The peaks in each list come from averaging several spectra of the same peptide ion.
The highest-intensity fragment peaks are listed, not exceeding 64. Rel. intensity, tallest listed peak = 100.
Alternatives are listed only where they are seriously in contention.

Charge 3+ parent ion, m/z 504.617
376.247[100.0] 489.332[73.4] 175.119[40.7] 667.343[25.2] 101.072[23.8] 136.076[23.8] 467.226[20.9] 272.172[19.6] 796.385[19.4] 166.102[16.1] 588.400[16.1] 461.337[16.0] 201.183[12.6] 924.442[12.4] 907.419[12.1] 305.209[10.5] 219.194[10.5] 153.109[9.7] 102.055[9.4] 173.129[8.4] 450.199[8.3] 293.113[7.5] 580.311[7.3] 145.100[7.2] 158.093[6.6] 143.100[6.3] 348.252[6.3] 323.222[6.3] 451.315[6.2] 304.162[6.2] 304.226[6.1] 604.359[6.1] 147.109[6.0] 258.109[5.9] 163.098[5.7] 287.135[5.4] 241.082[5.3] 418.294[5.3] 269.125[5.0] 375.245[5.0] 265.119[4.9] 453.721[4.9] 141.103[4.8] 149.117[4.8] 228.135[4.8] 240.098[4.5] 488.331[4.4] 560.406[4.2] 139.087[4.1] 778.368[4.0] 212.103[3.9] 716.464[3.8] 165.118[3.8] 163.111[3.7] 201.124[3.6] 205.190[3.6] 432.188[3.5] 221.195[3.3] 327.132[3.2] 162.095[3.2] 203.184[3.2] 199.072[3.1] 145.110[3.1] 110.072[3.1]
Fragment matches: 175.119 is y1 | 304.162 is y2 | 467.226 is y3 | 580.311 is y4 | 667.343 is y5 | 796.385 is y6 | 924.442 is y7 | 376.247 is b1 | 489.332 is b2 | 588.400 is b3 | 716.464 is b4 | 158.093 is y1-NH3 | 287.135 is y2-NH3 | 450.199 is y3-NH3 | 778.368 is y6-H2O | 907.419 is y7-NH3 | 453.721 is y7-H2O^2 | 348.252 is a1 | 461.337 is a2 | 560.406 is a3 | 173.129 is internal-SI-CO | 201.124 is internal-SI | 228.135 is internal-VQ | 240.098 is internal-QE-H2O | 258.109 is internal-QE | 265.119 is internal-YE-CO | 293.113 is internal-YE | 101.072 is immonium Q | 102.055 is immonium E | 136.076 is immonium Y | 305.209 is intact tag
Leading candidate: [+304.2054]-ALVQESIYER
P(correct): 0.99
Runners-up: none
Molecular formula: C60[13C]7H110N17[15N]O21; Theoretical neutral mass: 1510.8298 Da; Explained intensity: 72%; Bond coverage: 9 of 9; Protein: Aldehyde dehydrogenase B (aldB, P37685); Order taken from the database: none

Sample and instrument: organism=Escherichia coli. How were the ions fragmented? By HCD.